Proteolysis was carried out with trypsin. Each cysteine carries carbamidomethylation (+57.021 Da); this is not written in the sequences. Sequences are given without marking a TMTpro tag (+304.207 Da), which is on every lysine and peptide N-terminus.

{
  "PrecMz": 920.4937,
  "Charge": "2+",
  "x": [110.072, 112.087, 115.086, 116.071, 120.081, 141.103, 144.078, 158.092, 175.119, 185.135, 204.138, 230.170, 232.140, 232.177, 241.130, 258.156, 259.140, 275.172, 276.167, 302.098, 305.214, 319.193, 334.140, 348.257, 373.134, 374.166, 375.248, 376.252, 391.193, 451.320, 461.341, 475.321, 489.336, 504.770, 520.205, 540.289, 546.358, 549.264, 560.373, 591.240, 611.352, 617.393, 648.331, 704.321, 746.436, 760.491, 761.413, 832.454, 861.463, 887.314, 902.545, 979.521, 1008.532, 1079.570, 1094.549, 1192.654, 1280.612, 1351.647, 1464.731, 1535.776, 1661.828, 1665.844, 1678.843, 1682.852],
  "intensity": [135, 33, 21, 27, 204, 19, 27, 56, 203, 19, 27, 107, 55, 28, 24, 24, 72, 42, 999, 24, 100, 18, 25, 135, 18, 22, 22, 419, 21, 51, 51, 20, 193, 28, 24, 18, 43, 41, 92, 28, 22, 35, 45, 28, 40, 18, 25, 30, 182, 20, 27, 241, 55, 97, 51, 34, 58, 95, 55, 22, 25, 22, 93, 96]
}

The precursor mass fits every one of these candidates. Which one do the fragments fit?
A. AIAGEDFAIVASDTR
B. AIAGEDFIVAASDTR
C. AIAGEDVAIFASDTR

A

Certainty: high, 99%
Fragment annotation: y(2) at 276.167, b(1) at 376.252, y(9) at 979.521, imm. F at 120.081, y(1) at 175.119, b(2) at 489.336, b(6) at 861.463, a(1) at 348.257, tag ion at 305.214, b(8) at 1079.570, y(13) at 1351.647, b(3) at 560.373, y(2)-17 at 259.140, y(12) at 1280.612, y(1)-17 at 158.092, b(7) at 1008.532, y(14) at 1464.731, y(10) at 1094.549, a(2) at 461.341, y(6) at 648.331, y(5) at 549.264, b(5) at 746.436, b(4) at 617.393, b(9) at 1192.654, imm. R-17 at 112.087, y(8) at 832.454, y(7) at 761.413, DFA internal at 334.140, y(2)-18 at 258.156, GED internal at 302.098, y(3)-17 at 374.166, y(3) at 391.193, AGED internal at 373.134